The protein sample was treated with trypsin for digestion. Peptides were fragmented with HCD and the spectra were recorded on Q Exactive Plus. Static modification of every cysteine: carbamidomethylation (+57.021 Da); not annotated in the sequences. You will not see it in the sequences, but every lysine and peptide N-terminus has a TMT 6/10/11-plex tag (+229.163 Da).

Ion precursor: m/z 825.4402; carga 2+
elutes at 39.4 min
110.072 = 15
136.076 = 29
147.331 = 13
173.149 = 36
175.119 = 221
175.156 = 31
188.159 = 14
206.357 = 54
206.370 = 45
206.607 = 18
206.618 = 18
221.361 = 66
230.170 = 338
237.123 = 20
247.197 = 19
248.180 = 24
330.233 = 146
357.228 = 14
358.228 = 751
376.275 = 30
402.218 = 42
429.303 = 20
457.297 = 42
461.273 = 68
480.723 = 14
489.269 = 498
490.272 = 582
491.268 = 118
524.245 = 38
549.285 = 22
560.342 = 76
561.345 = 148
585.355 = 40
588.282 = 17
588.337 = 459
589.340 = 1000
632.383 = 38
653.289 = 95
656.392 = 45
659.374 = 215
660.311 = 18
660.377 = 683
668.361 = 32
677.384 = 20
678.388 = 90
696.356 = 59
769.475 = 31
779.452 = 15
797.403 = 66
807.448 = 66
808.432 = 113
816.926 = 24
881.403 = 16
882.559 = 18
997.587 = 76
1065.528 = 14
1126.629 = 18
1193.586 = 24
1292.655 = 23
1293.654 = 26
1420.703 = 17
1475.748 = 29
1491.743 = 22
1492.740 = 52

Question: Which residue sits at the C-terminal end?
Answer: Residue: arginine (R).

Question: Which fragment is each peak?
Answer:
- 136.076: Y immonium
- 175.119: y(1)
- 230.170: intact tag
- 330.233: a(1)
- 358.228: b(1)
- 429.303: a(2)
- 457.297: b(2)
- 524.245: y(4)
- 585.355: b(3)
- 588.282: y(10)-H2O²⁺
- 653.289: y(5)
- 656.392: b(4)
- 769.475: b(5)
- 816.926: precursor-NH3²⁺
- 881.403: y(7)
- 882.559: b(6)
- 997.587: b(7)
- 1065.528: y(9)
- 1126.629: b(8)
- 1193.586: y(10)
- 1292.655: y(11)
- 1293.654: y(11) iso1
- 1475.748: b(11)

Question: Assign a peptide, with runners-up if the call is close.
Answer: QVQAILDEAYDR [99%]

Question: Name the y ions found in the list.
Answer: y1, y4, y5, y7, y9, y10 and y11.